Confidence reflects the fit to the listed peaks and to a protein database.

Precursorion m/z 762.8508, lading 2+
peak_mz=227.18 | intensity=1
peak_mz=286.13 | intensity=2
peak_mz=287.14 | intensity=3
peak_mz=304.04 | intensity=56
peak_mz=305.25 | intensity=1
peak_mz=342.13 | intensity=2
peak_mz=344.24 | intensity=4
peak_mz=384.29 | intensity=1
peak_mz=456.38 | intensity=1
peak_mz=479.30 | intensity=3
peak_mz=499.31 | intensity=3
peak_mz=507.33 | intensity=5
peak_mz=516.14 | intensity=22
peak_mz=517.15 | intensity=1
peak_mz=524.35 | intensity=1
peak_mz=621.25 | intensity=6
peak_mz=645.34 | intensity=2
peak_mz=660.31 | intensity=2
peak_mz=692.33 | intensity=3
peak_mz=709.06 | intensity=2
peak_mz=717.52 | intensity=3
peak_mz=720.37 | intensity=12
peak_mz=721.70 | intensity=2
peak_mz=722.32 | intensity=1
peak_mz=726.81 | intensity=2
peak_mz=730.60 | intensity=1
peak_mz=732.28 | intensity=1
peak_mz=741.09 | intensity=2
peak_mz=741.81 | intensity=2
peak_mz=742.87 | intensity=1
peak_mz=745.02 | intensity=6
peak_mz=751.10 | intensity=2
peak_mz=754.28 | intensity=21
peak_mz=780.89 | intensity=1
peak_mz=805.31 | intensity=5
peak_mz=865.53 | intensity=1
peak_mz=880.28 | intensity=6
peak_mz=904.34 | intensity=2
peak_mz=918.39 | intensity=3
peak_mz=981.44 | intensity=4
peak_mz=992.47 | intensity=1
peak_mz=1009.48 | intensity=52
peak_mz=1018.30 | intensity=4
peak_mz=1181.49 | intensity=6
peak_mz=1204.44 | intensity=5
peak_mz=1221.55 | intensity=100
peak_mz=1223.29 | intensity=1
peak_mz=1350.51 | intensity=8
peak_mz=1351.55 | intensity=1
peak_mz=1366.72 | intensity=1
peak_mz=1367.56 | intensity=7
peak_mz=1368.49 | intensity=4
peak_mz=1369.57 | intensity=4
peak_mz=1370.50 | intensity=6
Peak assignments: 304.04 [y(2)+]; 516.14 [y(4)+]; 805.31 [y(6)+]; 904.34 [y(7)+]; 1018.30 [y(8)+]; 1181.49 [y(9)+]; 344.24 [b(1)+]; 507.33 [b(2)+]; 621.25 [b(3)+]; 720.37 [b(4)+]; 880.28 [b(5)+]; 1009.48 [b(6)+]; 1221.55 [b(8)+]; 1350.51 [b(9)+]; 286.13 [y(2)-H2O+]; 287.14 [y(2)-NH3+]; 499.31 [y(4)-NH3+]; 1204.44 [b(8)-NH3+]; 479.30 [a(2)+]; 692.33 [a(4)+]; 981.44 [a(6)+]; 517.15 [y(4)+ M+1]; 1351.55 [b(9)+ M+1]
Proposed sequence: [TMT6plex]-NYNVC[Carbamidomethyl]EPDER
Reliability: very strong
Formula: C60[13C]4H98N17[15N]O23S | Precursor error: -0.5 ppm | Bond coverage: 8 of 9 | Protein: Adenylyltransferase and sulfurtransferase UBA4 (UBA4, P38820) | Location: 315-324 | Observed mass: 1523.687 Da | Order not fixed by the main ion series: P7-D8

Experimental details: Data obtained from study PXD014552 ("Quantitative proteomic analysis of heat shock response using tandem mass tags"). Organism of origin: Saccharomyces cerevisiae. Sample details: run type: fraction series; method: TMT 2-plex, multinotch SPS-MS3, Orbitrap Fusion. Fragments were measured at unit resolution, so match them within 0.5 m/z.